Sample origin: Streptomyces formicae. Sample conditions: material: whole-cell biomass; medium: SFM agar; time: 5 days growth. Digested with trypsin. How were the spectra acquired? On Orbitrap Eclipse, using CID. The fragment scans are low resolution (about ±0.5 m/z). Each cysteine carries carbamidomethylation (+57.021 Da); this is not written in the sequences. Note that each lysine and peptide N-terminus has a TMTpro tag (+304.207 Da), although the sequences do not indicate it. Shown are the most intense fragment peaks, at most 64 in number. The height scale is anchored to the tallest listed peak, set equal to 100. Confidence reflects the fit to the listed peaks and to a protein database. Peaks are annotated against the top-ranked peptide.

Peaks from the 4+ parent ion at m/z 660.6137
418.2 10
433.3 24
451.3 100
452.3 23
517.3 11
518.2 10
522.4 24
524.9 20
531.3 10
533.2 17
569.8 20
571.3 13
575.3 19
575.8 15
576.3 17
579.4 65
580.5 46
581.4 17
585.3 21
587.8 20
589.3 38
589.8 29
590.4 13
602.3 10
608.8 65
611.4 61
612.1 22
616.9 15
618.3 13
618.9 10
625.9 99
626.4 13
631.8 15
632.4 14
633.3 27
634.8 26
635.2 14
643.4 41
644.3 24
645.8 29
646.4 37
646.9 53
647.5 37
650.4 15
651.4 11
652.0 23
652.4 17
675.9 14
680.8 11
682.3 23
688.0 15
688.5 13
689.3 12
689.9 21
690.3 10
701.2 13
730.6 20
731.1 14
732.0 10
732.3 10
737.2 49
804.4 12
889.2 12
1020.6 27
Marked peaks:
451.3  y1 +K
522.4  y2 +A
579.4  y3 +G
650.4  y4 +A
631.8  y10 2+
418.2  b1 +L
517.3  b2 +V
737.2  b11-H2O 2+
452.3  y1 13C
Top hit: LVNSSNEEISLDGLDVAGAK
Probability: 99%
Could also be: nothing close
Mods: only the fixed ones
Elemental formula: C101[13C]14H193N25[15N]4O40
Precursor error: -2.0 ppm
Matched intensity: 20%
Bond coverage: 7 of 19
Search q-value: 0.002
Protein match: Leucine--tRNA ligase (leuS, A0A291Q861)
Position in protein: 480-499
Precursor neutral mass: 2638.426 Da